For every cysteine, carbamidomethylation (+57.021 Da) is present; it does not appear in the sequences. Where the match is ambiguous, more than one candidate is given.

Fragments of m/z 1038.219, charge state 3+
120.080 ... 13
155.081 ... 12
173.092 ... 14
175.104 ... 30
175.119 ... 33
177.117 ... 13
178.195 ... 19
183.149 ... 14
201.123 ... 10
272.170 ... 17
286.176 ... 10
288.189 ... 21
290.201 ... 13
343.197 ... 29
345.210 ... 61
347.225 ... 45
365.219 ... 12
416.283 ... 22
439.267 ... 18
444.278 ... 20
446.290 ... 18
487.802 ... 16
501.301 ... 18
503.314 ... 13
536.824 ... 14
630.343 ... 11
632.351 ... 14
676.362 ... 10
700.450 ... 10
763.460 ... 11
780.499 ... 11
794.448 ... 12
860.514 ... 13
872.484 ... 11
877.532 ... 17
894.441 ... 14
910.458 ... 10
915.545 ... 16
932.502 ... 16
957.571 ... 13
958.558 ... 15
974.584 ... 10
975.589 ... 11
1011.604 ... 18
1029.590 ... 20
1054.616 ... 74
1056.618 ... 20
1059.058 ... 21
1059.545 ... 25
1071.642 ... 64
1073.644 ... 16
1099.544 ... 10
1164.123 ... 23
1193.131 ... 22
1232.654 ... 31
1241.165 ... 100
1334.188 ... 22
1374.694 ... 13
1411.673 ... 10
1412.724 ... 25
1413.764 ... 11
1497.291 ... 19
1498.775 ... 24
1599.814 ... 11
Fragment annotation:
y1	175.119
y2	272.170
y7	780.499
y8	877.532
y8++	439.267
y9	974.584
y9++	487.802
y10	1071.642
y15++	794.448
y22++	1059.058
y24++	1164.123
y26++	1241.165
y28++	1334.188
y32++	1497.291
b2	177.117
b3	290.201
b4	347.225
b5	446.290
b6	503.314
b7	632.351
y7-NH3	763.460
y8-NH3	860.514
y9-NH3	957.571
y10-NH3	1054.616
y26-NH3++	1232.654
y29-H2O++	1374.694
b31-NH3++	1412.724
int. PG	155.081
int. PGPL	365.219
y9 13C	975.589
Interpretation: (+32.06)-SGLGVGEPGPLGGSAAGESQMGLPPPPAALRPR
Estimated probability: 0.90
Modifications: a deuterated dimethyl label on the N-terminus
Calculated monoisotopic mass: 3111.6437 Da
Explained intensity: 54%
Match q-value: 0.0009
Taxon: Mus musculus
Neutral mass: 3111.635 Da
Order not fixed by the main ion series: P8-G9, P10-L11, G12-E18, S19-L23, P27-R31

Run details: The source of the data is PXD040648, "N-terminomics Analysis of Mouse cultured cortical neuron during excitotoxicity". The sample analysed here came from Mus musculus. The study asks which neuronal proteins are proteolytically processed during glutamate-induced excitotoxicity, using N-terminomics (TAILS) on cultured mouse cortical neurons. Untreated neurons and neurons treated with 100 µM glutamate, with or without 20 µM calpeptin, for 30 or 240 min were differentially dimethyl-labelled and combined 1:1, in three biological replicates. These runs appear to be fractions of a calpeptin plus glutamate, 240 min, replicate 3 mix. RIPA lysates, acetone precipitation, reduction/alkylation, light/heavy formaldehyde dimethylation, 1:1 mixing, trypsin digestion, polyglycerol-aldehyde negative selection of N-terminal peptides (TAILS), SDB-RPS desalting, fractionation, LC-MS/MS on LTQ-Orbitrap. Conditions of this sample: strain: C57BL/6; material: primary cortical neurons (embryonic, 7 days in vitro); medium: neurobasal medium with B27; extract: N-terminal peptide enrichment (TAILS); fraction: fraction 2. The digest was prepared with trypsin. Acquisition: HCD on LTQ Orbitrap.